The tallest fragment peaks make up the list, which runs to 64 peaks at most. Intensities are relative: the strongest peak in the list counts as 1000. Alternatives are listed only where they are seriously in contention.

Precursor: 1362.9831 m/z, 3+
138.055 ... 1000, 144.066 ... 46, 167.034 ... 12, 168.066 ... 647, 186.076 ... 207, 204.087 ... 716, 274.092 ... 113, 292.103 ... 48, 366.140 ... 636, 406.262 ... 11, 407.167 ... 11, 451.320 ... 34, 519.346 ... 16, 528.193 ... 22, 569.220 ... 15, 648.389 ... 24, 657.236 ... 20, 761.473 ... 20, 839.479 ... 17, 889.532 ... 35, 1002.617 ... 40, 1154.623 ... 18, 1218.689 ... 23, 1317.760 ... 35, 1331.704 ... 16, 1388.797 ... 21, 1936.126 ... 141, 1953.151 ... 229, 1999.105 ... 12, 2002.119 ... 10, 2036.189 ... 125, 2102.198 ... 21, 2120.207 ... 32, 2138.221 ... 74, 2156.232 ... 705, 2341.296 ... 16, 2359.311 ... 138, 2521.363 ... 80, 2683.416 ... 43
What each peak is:
ion	m/z
y1	451.320
b1	406.262
b2	519.346
b3	648.389
b4	761.473
b5	889.532
b6	1002.617
b8	1218.689
b9	1317.760
b10	1388.797
ox HexNAc fragment	138.055
ox HexNAc fragment	144.066
ox HexNAc-2H2O	168.066
ox HexNAc-H2O	186.076
ox HexNAc	204.087
ox HexHexNAc	366.140
ox Hex2HexNAc	528.193
Y0	1953.151
Y1	2156.232
Y2	2359.311
Y3	2521.363
Y4	2683.416
Matches: {"(+304.21)-TIELQISEVANK(+304.21), glycosylated (about 2134 Da of glycan, composition uncertain)": "strong, 90%"}

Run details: The sample originates from Python bivittatus. Sample details: material: heart ventricle tissue; mixed: pooled feeding timepoints (TMT multiplex). The digesting enzyme was trypsin. Instrument: Q Exactive HF-X. Processing: isotope clusters collapsed and converted to charge 1; other peaks left as measured.